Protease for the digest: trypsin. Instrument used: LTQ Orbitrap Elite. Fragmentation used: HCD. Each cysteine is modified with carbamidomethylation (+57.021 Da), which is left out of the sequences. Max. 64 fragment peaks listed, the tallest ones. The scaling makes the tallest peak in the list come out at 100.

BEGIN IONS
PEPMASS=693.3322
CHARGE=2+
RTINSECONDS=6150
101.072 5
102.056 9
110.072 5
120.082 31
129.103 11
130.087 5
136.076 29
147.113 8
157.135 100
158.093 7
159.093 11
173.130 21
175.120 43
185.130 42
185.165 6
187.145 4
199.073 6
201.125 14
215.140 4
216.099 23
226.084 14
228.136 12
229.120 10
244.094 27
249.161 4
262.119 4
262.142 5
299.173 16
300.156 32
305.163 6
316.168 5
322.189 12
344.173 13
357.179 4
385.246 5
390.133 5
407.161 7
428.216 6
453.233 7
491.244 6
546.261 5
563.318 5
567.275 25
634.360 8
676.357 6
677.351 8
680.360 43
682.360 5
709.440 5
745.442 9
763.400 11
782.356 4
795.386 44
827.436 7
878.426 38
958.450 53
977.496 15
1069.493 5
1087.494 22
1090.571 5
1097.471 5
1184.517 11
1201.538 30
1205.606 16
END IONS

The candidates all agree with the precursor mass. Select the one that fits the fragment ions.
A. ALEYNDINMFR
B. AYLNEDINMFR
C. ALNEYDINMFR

It is C, ALNEYDINMFR.

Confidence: 99%
Peak identities:
* 102.056 = E immonium
* 120.082 = F immonium
* 136.076 = Y immonium
* 157.135 = a2+
* 158.093 = y1-NH3+
* 175.120 = y1+
* 185.130 = b2+
* 201.125 = int. DI-CO
* 216.099 = int. NE-CO
* 226.084 = int. NE-H2O
* 228.136 = int. LN
* 229.120 = int. DI
* 244.094 = int. NE
* 299.173 = b3+
* 305.163 = y2-NH3+
* 322.189 = y2+
* 357.179 = int. LNE
* 407.161 = int. NEY
* 428.216 = b4+
* 453.233 = y3+
* 567.275 = y4+
* 680.360 = y5+
* 795.386 = y6+
* 958.450 = y7+
* 1069.493 = y8-H2O+
* 1087.494 = y8+
* 1184.517 = y9-NH3+
* 1201.538 = y9+